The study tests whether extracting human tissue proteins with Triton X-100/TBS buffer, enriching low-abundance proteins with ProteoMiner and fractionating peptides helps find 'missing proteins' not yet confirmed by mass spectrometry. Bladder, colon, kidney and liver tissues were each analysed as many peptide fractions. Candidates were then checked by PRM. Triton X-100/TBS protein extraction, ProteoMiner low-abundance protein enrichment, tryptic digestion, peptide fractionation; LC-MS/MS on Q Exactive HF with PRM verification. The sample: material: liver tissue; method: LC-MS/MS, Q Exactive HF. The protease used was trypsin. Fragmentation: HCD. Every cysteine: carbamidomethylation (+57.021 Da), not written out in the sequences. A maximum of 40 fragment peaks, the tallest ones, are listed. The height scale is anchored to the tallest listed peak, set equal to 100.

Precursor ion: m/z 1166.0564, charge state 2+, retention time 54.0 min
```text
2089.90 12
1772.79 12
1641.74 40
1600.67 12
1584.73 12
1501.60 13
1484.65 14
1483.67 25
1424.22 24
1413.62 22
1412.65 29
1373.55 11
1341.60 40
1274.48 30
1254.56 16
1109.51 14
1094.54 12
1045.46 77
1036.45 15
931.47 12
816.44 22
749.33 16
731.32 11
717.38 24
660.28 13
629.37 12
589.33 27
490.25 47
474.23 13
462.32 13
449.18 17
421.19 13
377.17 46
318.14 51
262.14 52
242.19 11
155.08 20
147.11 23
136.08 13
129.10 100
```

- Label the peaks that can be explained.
    147.11 y1+
  262.14 y2+
  377.17 y3+
  490.25 y4+
  589.33 y5+
  717.38 y6+
  816.44 y7+
  931.47 y8+
  1094.54 y9+
  1254.56 y10+
  1341.60 y11+
  1412.65 y12+
  1483.67 y13+
  1584.73 y14+
  1641.74 y15+
  1772.79 y16+
  2089.90 y19+
  1045.46 y19++
  1109.51 y20++
  242.19 b2+
  129.10 y1-H2O+
  1036.45 y19-H2O++
  749.33 b14-H2O++
  155.08 int(PG)
  318.14 int(PGY)
  449.18 int(PGYM)
  136.08 Y immonium

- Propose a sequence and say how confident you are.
  IKPGYMGTAASCYDVQVIDDK
Certainty: confident, 99%
Next best: none in contention

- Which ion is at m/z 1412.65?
  Assignment for m/z 1412.65: y12+, i.e. the last 12 residues (ASCYDVQVIDDK), charge 1+.

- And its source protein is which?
  Acyl-coenzyme A synthetase ACSM2B, mitochondrial (ACSM2B, Q68CK6), residues 378 to 398.